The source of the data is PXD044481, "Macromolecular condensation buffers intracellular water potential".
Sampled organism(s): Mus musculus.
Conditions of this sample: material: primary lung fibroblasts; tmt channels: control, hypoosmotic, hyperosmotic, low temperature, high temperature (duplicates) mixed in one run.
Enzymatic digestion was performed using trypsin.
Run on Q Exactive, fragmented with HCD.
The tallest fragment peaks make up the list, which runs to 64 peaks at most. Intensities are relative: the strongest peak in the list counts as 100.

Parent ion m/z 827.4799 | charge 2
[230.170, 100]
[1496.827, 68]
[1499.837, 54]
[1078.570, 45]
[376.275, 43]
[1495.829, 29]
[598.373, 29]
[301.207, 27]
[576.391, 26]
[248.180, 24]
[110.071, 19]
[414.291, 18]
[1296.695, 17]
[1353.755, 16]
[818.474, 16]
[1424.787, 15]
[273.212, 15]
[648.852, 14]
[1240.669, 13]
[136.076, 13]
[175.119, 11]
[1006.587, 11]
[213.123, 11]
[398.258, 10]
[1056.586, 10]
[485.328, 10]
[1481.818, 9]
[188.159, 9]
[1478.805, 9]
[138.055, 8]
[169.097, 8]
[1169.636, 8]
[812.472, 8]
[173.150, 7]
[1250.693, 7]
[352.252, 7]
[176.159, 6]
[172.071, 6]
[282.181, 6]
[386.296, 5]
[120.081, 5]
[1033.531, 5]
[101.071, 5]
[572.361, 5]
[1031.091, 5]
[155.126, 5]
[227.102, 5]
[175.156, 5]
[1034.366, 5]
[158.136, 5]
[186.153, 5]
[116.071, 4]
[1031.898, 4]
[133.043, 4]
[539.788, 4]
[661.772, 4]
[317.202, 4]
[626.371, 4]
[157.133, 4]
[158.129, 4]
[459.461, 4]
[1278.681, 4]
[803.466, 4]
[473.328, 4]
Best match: (tmt)-ALASQLQDSLK(tmt) with a sodium ion in place of a proton (+21.982 Da); the site is not settled, probability 0.90
Neutral mass: 1652.945 Da
What each peak is:
ion	m/z
Imm-Q	101.07
whole tag	230.17
a1	273.21
b1	301.21
y1	376.28
a2	386.30
b2	414.29
b3	485.33
b4	572.36
y3	576.39
p-H2O^2	818.47
b8	1078.57
y8	1169.64
y9	1240.67
a10	1250.69
b10	1278.68
y10	1353.76